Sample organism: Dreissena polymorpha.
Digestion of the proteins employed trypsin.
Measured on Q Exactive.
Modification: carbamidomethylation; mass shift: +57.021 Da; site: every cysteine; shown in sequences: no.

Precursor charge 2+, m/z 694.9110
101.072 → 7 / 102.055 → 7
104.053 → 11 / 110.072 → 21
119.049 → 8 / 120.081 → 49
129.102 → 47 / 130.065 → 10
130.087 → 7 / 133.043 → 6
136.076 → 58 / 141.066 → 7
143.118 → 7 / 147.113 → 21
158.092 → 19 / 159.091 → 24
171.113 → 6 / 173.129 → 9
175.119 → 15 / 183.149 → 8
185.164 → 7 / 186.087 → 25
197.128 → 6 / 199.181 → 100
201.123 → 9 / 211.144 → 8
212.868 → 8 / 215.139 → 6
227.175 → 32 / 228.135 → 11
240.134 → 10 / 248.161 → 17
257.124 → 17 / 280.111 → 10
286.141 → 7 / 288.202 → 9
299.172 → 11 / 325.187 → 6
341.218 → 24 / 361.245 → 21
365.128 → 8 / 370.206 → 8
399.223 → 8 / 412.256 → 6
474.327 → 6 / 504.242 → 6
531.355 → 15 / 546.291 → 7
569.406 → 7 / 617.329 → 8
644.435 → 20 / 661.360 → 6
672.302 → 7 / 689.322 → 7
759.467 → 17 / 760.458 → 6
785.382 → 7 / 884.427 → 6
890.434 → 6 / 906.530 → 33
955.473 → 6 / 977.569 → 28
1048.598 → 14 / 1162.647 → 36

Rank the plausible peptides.
LINAAFDLGIITK
ID confidence: very high, 99%
Alternative assignments: n/a

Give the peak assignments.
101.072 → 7 ? / 102.055 → 7 ?
104.053 → 11 ? / 110.072 → 21 ?
119.049 → 8 ? / 120.081 → 49 immonium F
129.102 → 47 y1-H2O / 130.065 → 10 ?
130.087 → 7 y1-NH3 / 133.043 → 6 ?
136.076 → 58 ? / 141.066 → 7 ?
143.118 → 7 int(LG-CO) / 147.113 → 21 y1
158.092 → 19 int(NA-CO) / 159.091 → 24 ?
171.113 → 6 int(LG) / 173.129 → 9 ?
175.119 → 15 ? / 183.149 → 8 ?
185.164 → 7 ? / 186.087 → 25 int(NA)
197.128 → 6 int(IT-H2O) / 199.181 → 100 a2
201.123 → 9 ? / 211.144 → 8 ?
212.868 → 8 ? / 215.139 → 6 int(IT)
227.175 → 32 b2 / 228.135 → 11 int(IN)
240.134 → 10 ? / 248.161 → 17 y2
257.124 → 17 int(NAA) / 280.111 → 10 ?
286.141 → 7 int(DLG) / 288.202 → 9 ?
299.172 → 11 int(INA) / 325.187 → 6 ?
341.218 → 24 b3 / 361.245 → 21 y3
365.128 → 8 ? / 370.206 → 8 int(INAA)
399.223 → 8 int(DLGI) / 412.256 → 6 b4
474.327 → 6 y4 / 504.242 → 6 ?
531.355 → 15 y5 / 546.291 → 7 ?
569.406 → 7 ? / 617.329 → 8 ?
644.435 → 20 y6 / 661.360 → 6 ?
672.302 → 7 ? / 689.322 → 7 ?
759.467 → 17 y7 / 760.458 → 6 ?
785.382 → 7 ? / 884.427 → 6 ?
890.434 → 6 ? / 906.530 → 33 y8
955.473 → 6 ? / 977.569 → 28 y9
1048.598 → 14 y10 / 1162.647 → 36 y11

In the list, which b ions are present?
b2, b3 and b4.

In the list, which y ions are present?
y1, y2, y3, y4, y5, y6, y7, y8, y9, y10 and y11.